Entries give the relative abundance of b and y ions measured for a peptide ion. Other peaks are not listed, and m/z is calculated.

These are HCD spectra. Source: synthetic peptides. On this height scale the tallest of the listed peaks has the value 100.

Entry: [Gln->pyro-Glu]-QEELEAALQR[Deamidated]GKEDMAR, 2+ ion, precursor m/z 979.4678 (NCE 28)
- 175.119 (6) <y1>
- 370.124 (37) <b3>
- 377.197 (38) <y3>
- 483.209 (50) <b4>
- 492.223 (20) <y4>
- 602.809 (6) <y10++>
- 612.251 (44) <b5>
- 621.266 (8) <y5>
- 638.327 (8) <y11++>
- 673.846 (20) <y12++>
- 683.288 (72) <b6>
- 738.367 (7) <y13++>
- 749.361 (8) <y6>
- 754.325 (53) <b7>
- 794.909 (6) <y14++>
- 806.383 (100) <y7>
- 867.409 (7) <b8>
- 963.468 (27) <y8>
- 1091.526 (25) <y9>
- 1204.610 (31) <y10>
- 1275.647 (23) <y11>
- 1346.685 (7) <y12>

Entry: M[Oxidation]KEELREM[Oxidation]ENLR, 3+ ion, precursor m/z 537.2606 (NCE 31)
- 175.119 (5) <y1>
- 276.138 (8) <b2>
- 288.203 (1) <y2>
- 324.157 (1) <b5++>
- 402.246 (3) <y3>
- 405.180 (4) <b3>
- 482.237 (14) <y7++>
- 534.223 (4) <b4>
- 538.779 (25) <y8++>
- 603.301 (31) <y9++>
- 661.789 (2) <b10++>
- 667.822 (100) <y10++>
- 678.324 (2) <y5>
- 731.870 (18) <y11++>
- 807.367 (1) <y6>

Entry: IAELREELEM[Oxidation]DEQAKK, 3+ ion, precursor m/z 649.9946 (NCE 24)
- 147.113 (16) <y1>
- 185.128 (42) <b2>
- 275.208 (6) <y2>
- 302.177 (8) <y5++>
- 314.171 (10) <b3>
- 346.245 (6) <y3>
- 359.690 (1) <y6++>
- 421.224 (7) <b7++>
- 433.208 (26) <y7++>
- 474.303 (6) <y4>
- 477.766 (7) <b8++>
- 497.729 (14) <y8++>
- 542.288 (11) <b9++>
- 554.271 (14) <y9++>
- 603.346 (10) <y5>
- 615.805 (9) <b10++>
- 618.792 (2) <y10++>
- 673.319 (12) <b11++>
- 712.399 (2) <b6>
- 718.373 (15) <y6>
- 737.840 (3) <b12++>
- 761.364 (7) <y12++>
- 801.869 (3) <b13++>
- 817.906 (28) <y13++>
- 837.388 (8) <b14++>
- 841.441 (17) <b7>
- 865.408 (17) <y7>
- 882.428 (100) <y14++>
- 901.435 (7) <b15++>
- 917.946 (88) <y15++>
- 954.525 (12) <b8>
- 994.451 (9) <y8>
- 1083.568 (12) <b9>

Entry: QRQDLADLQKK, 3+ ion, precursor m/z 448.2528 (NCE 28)
- 147.113 (22) <y1>
- 258.679 (21) <y4++>
- 264.630 (44) <b4++>
- 275.208 (12) <y2>
- 316.192 (15) <y5++>
- 321.172 (6) <b5++>
- 351.711 (14) <y6++>
- 356.690 (4) <b6++>
- 403.266 (11) <y3>
- 408.253 (4) <y7++>
- 516.350 (26) <y4>
- 528.253 (100) <b4>
- 607.846 (5) <y10++>
- 631.377 (62) <y5>
- 641.337 (35) <b5>
- 702.414 (54) <y6>
- 712.374 (5) <b6>
- 827.401 (20) <b7>

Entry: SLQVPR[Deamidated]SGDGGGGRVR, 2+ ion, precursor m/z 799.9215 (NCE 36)
- 175.119 (17) <y1>
- 201.123 (36) <b2>
- 274.187 (2) <y2>
- 329.182 (100) <b3>
- 428.250 (17) <b4>
- 459.231 (3) <y10++>
- 586.300 (36) <y12++>
- 635.834 (7) <y13++>
- 658.374 (89) <y7>
- 756.406 (3) <y15++>
- 769.420 (16) <b7>
- 830.423 (8) <y9>
- 917.455 (16) <y10>
- 1171.593 (17) <y12>

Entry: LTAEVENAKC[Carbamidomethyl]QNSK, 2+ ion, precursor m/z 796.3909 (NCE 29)
- 286.176 (31) <b3>
- 415.219 (48) <b4>
- 514.287 (33) <b5>
- 589.285 (11) <y10++>
- 1078.495 (100) <y9>
- 1177.563 (35) <y10>
- 1306.606 (17) <y11>

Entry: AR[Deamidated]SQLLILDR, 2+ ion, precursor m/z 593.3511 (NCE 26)
- 175.119 (12) <y1>
- 229.130 (30) <b2>
- 290.146 (11) <y2>
- 316.162 (12) <b3>
- 403.230 (32) <y3>
- 435.774 (2) <y7++>
- 444.220 (4) <b4>
- 479.290 (11) <y8++>
- 516.314 (40) <y4>
- 557.304 (4) <b5>
- 557.833 (5) <y9++>
- 629.398 (57) <y5>
- 742.482 (54) <y6>
- 783.472 (1) <b7>
- 870.541 (17) <y7>
- 957.573 (100) <y8>

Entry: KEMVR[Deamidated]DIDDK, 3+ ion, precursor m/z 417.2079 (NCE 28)
- 147.113 (30) <y1>
- 245.629 (3) <y4++>
- 258.145 (22) <b2>
- 262.140 (86) <y2>
- 377.167 (87) <y3>
- 389.185 (43) <b3>
- 488.254 (58) <b4>
- 490.251 (45) <y4>
- 605.278 (100) <y5>

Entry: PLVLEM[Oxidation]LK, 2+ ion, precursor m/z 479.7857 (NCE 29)
- 147.113 (5) <y1>
- 211.144 (71) <b2>
- 260.197 (3) <y2>
- 310.213 (19) <b3>
- 407.232 (8) <y3>
- 423.297 (2) <b4>
- 536.275 (13) <y4>
- 649.359 (47) <y5>
- 699.375 (2) <b6>
- 748.427 (100) <y6>
- 861.511 (40) <y7>

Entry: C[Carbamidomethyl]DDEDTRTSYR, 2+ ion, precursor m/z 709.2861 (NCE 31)
- 175.119 (18) <y1>
- 276.065 (9) <b2>
- 338.182 (3) <y2>
- 341.685 (1) <y5++>
- 391.092 (7) <b3>
- 392.209 (100) <y6++>
- 425.214 (5) <y3>
- 449.723 (14) <y7++>
- 514.244 (50) <y8++>
- 520.134 (3) <b4>
- 526.262 (10) <y4>
- 571.757 (85) <y9++>
- 629.271 (4) <y10++>
- 635.161 (8) <b5>
- 783.411 (7) <y6>
- 892.310 (4) <b7>
- 1080.390 (3) <b9>
- 1243.453 (8) <b10>